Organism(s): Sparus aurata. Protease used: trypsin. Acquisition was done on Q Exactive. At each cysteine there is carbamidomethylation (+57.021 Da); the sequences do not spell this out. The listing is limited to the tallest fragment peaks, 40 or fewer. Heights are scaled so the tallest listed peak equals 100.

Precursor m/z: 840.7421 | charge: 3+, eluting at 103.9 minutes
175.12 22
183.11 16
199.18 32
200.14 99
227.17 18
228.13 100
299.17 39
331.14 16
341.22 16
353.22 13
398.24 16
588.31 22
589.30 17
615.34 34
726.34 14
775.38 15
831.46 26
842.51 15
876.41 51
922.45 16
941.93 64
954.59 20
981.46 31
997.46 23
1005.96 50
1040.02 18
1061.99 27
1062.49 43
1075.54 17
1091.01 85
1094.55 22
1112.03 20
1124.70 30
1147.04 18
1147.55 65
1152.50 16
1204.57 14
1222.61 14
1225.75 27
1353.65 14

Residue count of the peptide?
Length: 21 residues.

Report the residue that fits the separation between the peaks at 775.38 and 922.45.
Measured gap 147.07 versus residue mass 147.07: a match to phenylalanine (F).

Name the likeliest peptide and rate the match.
* INAVEEIQQTNKDDFWSQAQR [very high]

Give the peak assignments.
{"b2": 228.13, "a2": 200.14, "y14^2": 876.41, "y17^2 iso1": 1062.49, "b3": 299.17, "y17^2": 1061.99, "y16^2": 997.46, "y1": 175.12, "y19^2": 1147.04, "y5": 589.30, "b4": 398.24, "y7": 922.45, "y9": 1152.50, "y6": 775.38, "b11-H2O": 1222.61}
Likely interfering peptide: TESHTGLILLPITER, charge 2, m/z 840.47; its peaks: y5 615.34, b7 726.34, y8 954.59, y10 1124.70, y11 1225.75